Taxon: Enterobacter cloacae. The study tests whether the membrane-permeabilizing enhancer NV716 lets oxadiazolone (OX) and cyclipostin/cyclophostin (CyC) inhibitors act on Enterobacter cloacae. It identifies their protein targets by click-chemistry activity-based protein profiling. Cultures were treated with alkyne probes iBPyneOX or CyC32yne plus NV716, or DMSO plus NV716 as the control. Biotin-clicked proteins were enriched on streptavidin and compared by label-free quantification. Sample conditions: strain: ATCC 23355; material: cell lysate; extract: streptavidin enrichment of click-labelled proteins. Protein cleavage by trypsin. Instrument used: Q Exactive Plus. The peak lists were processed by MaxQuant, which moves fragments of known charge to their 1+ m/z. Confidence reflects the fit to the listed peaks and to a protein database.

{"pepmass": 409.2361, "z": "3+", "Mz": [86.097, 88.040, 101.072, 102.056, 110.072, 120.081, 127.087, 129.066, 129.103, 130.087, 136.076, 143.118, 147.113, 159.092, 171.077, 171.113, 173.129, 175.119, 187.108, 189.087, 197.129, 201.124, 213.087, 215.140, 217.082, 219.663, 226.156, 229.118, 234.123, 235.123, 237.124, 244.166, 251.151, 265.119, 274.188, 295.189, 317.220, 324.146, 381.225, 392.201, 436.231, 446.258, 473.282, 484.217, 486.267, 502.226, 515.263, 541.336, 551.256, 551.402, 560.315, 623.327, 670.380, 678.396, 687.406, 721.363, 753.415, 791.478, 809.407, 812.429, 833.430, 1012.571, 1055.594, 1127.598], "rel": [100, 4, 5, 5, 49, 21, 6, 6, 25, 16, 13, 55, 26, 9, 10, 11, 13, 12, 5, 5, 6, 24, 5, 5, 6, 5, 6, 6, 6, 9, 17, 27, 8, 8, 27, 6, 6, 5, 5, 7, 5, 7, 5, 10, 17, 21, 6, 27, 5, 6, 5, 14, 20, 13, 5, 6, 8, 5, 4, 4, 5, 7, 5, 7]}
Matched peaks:
y1 +K	147.113
y2 +P	244.166
y5 +PSI	541.336
y6 +H	678.396
y7 +L	791.478
y9 +TY	1055.594
b2 +GL	171.113
y1-H2O	129.103
y1-NH3	130.087
y2-H2O	226.156
a2	143.118
SI-CO internal	173.129
LT-H2O internal	197.129
SI internal	201.124
LT internal	215.140
TY-CO internal	237.124
LH internal	251.151
TY internal	265.119
TYLH internal	515.263
L/I immonium	86.097
H immonium	110.072
Y immonium	136.076
Possible identities:
1) GLTYLHPSIPK (99%)
Modifications: none | Chemical formula: C58H92N14O15 | Share of listed intensity explained: 58% | Bond coverage: 6 of 10 | Measured neutral mass: 1224.686 Da | Residues whose order the peaks leave open: G1-L2, T3-Y4, P7-I9